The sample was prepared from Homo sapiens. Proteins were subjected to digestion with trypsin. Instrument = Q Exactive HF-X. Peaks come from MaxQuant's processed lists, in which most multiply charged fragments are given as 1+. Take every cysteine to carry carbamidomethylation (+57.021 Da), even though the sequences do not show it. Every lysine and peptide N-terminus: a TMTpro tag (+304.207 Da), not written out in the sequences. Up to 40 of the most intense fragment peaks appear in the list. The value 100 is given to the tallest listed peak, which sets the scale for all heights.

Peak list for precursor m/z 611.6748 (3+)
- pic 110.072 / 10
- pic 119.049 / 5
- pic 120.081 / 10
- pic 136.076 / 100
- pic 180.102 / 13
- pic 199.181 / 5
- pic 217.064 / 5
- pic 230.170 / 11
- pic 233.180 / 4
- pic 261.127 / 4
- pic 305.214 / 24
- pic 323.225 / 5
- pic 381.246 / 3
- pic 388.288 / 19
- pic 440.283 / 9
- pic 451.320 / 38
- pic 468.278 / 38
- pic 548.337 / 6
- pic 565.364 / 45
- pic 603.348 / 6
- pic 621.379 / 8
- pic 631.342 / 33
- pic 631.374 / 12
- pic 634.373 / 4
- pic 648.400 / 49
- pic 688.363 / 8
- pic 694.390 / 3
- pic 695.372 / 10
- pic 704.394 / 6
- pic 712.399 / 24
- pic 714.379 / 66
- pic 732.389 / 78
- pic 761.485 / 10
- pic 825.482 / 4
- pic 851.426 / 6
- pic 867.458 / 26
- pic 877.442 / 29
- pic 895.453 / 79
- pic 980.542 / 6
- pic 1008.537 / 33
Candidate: YYTYLIM(ox)NK
Confidence: 99%
PTMs: oxidation on M7
Intensity explained: 85%
Precursor neutral mass: 1832.003 Da
Order not fixed by the main ion series: none
Fragment ions:
* 136.08 = imm. Y
* 261.13 = int. IM(ox)
* 305.21 = cleaved tag
* 440.28 = a1
* 451.32 = y1
* 468.28 = b1
* 548.34 = y2-NH3
* 565.36 = y2
* 603.35 = a2
* 631.34 = b2
* 648.40 = y3-CH4SO
* 694.39 = y3-H2O
* 695.37 = y3-NH3
* 704.39 = a3
* 712.40 = y3
* 714.38 = b3-H2O
* 732.39 = b3
* 761.49 = y4-CH4SO
* 825.48 = y4
* 867.46 = a4
* 877.44 = b4-H2O
* 895.45 = b4
* 980.54 = a5
* 1008.54 = b5